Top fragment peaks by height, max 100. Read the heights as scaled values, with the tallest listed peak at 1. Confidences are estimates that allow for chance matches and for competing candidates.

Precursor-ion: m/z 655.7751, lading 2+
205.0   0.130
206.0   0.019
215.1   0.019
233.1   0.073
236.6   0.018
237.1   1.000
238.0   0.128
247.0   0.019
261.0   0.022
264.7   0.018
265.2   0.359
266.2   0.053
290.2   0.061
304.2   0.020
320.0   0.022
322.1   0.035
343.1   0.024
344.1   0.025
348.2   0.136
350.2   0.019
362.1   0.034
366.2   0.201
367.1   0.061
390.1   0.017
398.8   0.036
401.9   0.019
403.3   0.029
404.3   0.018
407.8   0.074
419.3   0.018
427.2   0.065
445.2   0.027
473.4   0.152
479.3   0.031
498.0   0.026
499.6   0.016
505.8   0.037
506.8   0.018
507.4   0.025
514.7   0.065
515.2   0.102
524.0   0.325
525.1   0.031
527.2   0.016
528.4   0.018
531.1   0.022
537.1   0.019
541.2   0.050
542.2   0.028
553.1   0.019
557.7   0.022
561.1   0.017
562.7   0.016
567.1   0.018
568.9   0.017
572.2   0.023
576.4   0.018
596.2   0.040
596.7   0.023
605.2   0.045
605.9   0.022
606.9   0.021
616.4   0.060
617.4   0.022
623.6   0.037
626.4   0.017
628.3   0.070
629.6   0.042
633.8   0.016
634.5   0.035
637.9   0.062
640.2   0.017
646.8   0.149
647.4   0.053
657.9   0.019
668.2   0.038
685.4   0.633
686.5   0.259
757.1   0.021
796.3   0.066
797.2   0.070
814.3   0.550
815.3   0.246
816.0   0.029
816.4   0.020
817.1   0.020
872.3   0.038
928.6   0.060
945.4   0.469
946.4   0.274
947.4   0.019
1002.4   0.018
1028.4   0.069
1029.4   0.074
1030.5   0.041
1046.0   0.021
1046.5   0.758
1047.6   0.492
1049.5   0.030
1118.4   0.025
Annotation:
290.2 → y2
427.2 → y3
541.2 → y4
628.3 → y5
685.4 → y6
814.3 → y7
945.4 → y8
473.4 → y8++
1046.5 → y9
524.0 → y9++
265.2 → b2
366.2 → b3
796.3 → y7-H2O
1028.4 → y9-H2O
1029.4 → y9-NH3
348.2 → b3-H2O
479.3 → b4-H2O
1118.4 → b10-H2O
237.1 → a2
646.8 → p-H2O++
367.1 → b3 13C
686.5 → y6 13C
815.3 → y7 13C
946.4 → y8 13C
1030.5 → y9-NH3 13C
1047.6 → y9 13C
Leading candidate: TYTMEGSNHDR
Certainty: confident
Next best: -
Modified residues: none
Elemental formula: C52H79N17O21S
Precursor error: -0.1 ppm
Share of listed intensity explained: 73%
Bond coverage: 8 of 10
Precursor neutral mass: 1309.536 Da
Order taken from the database: T1-Y2, D10-R11

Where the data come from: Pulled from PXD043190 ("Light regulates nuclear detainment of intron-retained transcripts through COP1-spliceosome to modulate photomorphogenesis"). The biological source of the sample is Arabidopsis thaliana. Experimental condition: genotype: DCS6 overexpression (YFP tag); treatment: immunoprecipitation bait DCS6 (YFP tag). The enzyme used for digestion was trypsin. How were the spectra acquired? On Orbitrap Fusion, using HCD. Low-resolution MS/MS; allow 0.5 m/z on fragment masses.